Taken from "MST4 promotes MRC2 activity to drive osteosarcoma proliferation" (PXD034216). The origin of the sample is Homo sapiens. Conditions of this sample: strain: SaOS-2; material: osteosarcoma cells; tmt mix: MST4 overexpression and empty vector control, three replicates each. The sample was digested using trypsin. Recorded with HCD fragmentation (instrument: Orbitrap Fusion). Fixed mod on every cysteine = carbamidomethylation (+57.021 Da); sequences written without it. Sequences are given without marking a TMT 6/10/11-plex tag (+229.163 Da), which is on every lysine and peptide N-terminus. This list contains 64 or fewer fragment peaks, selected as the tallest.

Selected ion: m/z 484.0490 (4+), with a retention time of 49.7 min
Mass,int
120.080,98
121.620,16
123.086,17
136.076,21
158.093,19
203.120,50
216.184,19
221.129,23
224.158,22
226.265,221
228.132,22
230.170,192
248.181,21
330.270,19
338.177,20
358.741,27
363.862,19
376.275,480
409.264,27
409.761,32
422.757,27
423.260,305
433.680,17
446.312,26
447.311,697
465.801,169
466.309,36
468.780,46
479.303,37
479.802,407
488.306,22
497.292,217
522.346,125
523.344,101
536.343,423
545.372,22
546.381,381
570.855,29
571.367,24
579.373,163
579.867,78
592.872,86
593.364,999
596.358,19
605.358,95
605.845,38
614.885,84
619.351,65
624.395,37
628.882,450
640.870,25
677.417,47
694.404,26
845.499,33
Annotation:
376.275	y1
447.311	y2
224.158	y2^2
546.381	y3
677.417	y4
358.741	b2^2
423.260	b3^2
479.802	b4^2
536.343	b5^2
593.364	b6^2
628.882	b7^2
694.404	b8^2
228.132	int(LN)
230.170	tag ion
Plausible peptides:
* KEELLNAMVAK | very strong
PTMs: only the fixed ones
Formula: C78[13C]12H156N17[15N]3O23S
Error: -0.9 ppm
Explained intensity: 67%
Backbone bonds with an ion: 9 of 10
Order taken from the database: K1-E2